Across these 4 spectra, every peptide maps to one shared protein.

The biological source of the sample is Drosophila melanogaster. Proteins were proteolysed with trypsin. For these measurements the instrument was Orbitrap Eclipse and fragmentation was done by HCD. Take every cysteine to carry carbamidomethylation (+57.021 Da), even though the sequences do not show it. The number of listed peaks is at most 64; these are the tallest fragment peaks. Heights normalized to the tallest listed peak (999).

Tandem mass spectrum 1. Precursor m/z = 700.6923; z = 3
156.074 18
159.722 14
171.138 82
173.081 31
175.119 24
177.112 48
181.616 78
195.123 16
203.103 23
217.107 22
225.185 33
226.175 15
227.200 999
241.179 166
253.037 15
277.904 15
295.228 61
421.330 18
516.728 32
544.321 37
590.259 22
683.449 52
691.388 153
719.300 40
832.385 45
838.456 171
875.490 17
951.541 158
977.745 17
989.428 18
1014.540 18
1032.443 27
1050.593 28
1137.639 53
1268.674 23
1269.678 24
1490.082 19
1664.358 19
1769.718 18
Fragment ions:
- y1+ +R, 175.119
- y4+ +QQL, 544.321
- y5+ +F, 691.388
- y6+ +F, 838.456
- y7+ +L, 951.541
- y9+ +SV, 1137.639
- y10+ +M, 1268.674
- b6+, 590.259
- b7+ +E, 719.300
- b8+ +I, 832.385
- b10-H2O+, 1032.443
- y10+ iso1, 1269.678
Likeliest peptide: SCASIAEIMSVLFFQQLR
How sure: very high, 99%

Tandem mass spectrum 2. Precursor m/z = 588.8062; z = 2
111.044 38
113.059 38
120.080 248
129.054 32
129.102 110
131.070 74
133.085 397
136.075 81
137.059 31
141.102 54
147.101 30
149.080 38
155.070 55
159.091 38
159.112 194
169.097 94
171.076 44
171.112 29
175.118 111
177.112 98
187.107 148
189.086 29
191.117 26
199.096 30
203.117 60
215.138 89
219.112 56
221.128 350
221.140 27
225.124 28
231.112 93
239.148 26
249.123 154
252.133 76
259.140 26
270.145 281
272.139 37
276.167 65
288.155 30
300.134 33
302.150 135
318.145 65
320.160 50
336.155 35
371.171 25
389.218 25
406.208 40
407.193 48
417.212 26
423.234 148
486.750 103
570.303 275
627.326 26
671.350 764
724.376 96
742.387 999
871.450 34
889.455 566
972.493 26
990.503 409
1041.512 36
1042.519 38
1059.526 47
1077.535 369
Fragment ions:
- y1+ +R, 175.118
- y2+ +T, 276.167
- y3+ +F, 423.234
- y4+ +F, 570.303
- y5+ +T, 671.350
- y6+ +A, 742.387
- y7+ +F, 889.455
- y8+ +T, 990.503
- y9+ +S, 1077.535
- b2+ +VS, 187.107
- b3+ +T, 288.155
- y2-NH3+, 259.140
- y3-NH3+, 406.208
- y6-H2O+, 724.376
- y7-H2O+, 871.450
- y8-H2O+, 972.493
- y8-H2O++, 486.750
- y9-H2O+, 1059.526
- b2-H2O+, 169.097
- b3-H2O+, 270.145
- b4-H2O+, 417.212
- a2+, 159.112
- ST-H2O internal, 171.076
- ST internal, 189.086
- FA-CO internal, 191.117
- FA internal, 219.112
- TF-CO internal, 221.128
- TF-H2O internal, 231.112
- TF internal, 249.123
- TFA-H2O internal, 302.150
- STF-H2O internal, 318.145
- TFA internal, 320.160
- STF internal, 336.155
- STFA internal, 407.193
- immonium F, 120.080
Likeliest peptide: VSTFATFFTR
How sure: very high, 99%

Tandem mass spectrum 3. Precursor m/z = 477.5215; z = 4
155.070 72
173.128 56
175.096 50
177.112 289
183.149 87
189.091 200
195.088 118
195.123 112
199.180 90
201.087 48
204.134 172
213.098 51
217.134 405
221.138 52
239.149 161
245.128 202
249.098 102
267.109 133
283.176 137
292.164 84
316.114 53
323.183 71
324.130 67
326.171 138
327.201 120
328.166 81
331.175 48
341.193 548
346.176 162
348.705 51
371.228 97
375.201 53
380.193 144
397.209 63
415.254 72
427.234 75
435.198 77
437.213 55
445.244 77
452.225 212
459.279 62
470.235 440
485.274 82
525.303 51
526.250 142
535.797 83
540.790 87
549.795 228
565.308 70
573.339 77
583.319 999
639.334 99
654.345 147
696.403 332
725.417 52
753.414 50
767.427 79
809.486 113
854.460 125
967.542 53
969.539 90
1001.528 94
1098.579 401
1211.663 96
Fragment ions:
- y2+ +GK, 204.134
- y3+ +H, 341.193
- y4+ +E, 470.235
- y5+ +I, 583.319
- y5++, 292.164
- y6+ +I, 696.403
- y6++, 348.705
- y7+ +L, 809.486
- b2+ +PF, 245.128
- b3+ +T, 346.176
- b4+ +V, 445.244
- b5+ +K, 573.339
- b9+, 969.539
- b9++, 485.274
- b10+ +E, 1098.579
- b10++, 549.795
- b11+ +L, 1211.663
- y3-H2O+, 323.183
- y4-H2O+, 452.225
- y5-H2O+, 565.308
- b3-H2O+, 328.166
- b4-H2O+, 427.234
- b10-H2O++, 540.790
- a2+, 217.134
- HG internal, 195.088
- AE internal, 201.087
- EH-H2O internal, 249.098
- EH internal, 267.109
- DAE internal, 316.114
- EHG internal, 324.130
- PLD internal, 326.171
- IEH internal, 380.193
- PLDA internal, 397.209
- IEHG internal, 437.213
- PLDAE internal, 526.250
- PLDAEL internal, 639.334
Likeliest peptide: PFTVKPLDAELIIEHGK
How sure: very high, 99%

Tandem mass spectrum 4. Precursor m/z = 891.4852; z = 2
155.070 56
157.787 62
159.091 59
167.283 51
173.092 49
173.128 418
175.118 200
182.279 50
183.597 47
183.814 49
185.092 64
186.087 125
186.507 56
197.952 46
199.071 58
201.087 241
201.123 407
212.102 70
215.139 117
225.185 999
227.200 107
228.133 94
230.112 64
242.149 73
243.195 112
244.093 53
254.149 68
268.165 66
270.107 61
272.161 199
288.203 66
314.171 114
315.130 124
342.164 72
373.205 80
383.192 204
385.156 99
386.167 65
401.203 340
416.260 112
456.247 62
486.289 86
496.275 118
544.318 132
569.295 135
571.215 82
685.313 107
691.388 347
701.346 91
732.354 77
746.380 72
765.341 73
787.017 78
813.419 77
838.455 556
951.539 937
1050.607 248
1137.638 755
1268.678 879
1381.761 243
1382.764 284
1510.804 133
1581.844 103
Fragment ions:
- y1+ +R, 175.118
- y2+ +L, 288.203
- y3+ +Q, 416.260
- y4+ +Q, 544.318
- y5+ +F, 691.388
- y6+ +F, 838.455
- y7+ +L, 951.539
- y8+ +V, 1050.607
- y9+ +S, 1137.638
- y10+ +M, 1268.678
- y11+ +I, 1381.761
- y12+ +E, 1510.804
- y13+ +A, 1581.844
- b2+ +SI, 201.123
- b3+ +A, 272.161
- b4+ +E, 401.203
- b7+ +IMS, 732.354
- b3-H2O+, 254.149
- b4-H2O+, 383.192
- b5-H2O+, 496.275
- b8-H2O+, 813.419
- a2+, 173.128
- a4+, 373.205
- AE-CO internal, 173.092
- AE internal, 201.087
- QL internal, 242.149
- IAE internal, 314.171
- y11+ iso1, 1382.764
Likeliest peptide: SIAEIMSVLFFQQLR
How sure: very high, 99%

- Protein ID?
  transketolase (Tkt, Q9VHN7).

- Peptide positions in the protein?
  SCASIAEIMSVLFFQQLR (39-56), SIAEIMSVLFFQQLR (42-56), VSTFATFFTR (390-399), PFTVKPLDAELIIEHGK (538-554).

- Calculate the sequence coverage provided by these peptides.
  The peptides include 45 of the 626 residues of the protein (7%).